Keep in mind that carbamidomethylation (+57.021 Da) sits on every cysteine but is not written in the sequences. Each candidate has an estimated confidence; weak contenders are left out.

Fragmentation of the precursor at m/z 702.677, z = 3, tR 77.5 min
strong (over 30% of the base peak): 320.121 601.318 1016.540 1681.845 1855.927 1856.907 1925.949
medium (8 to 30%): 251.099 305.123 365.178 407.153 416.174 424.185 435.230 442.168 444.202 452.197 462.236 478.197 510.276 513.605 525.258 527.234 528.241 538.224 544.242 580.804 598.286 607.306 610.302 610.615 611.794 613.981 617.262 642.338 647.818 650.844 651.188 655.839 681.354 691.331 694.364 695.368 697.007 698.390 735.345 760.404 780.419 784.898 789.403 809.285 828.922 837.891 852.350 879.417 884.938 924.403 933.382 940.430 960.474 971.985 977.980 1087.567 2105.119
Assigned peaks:
251.099 b2
320.121 b3-18
407.153 b4-18
416.174 int. FHM
601.318 y10(2+)
642.338 y5
650.844 y11(2+)
694.364 y12(2+)
697.007 precursor-17(3+)
789.403 y6
884.938 y15(2+)
971.985 y17(2+)
1016.540 y8
1087.567 y9
1681.845 y14
1855.927 y16
1925.949 y17-17
Match: YSSSFFSVNANLFHMNLK
Chance of being right: 99%
Close rivals: -
PTMs: none
Explained intensity: 42%
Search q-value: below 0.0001
Protein: Outer membrane receptor proteins, mostly Fe transport (SAMN05444388_101690, A0A1M5H4G5)
Residues: 685-702
Taxon: Flavobacterium johnsoniae

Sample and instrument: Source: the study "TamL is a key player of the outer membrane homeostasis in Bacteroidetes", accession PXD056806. Sample: Flavobacterium johnsoniae. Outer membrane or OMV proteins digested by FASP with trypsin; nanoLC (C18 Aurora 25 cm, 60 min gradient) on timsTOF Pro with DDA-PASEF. The sample: medium: CYE medium. Cleavage enzyme: trypsin. Instrument used: timsTOF Pro.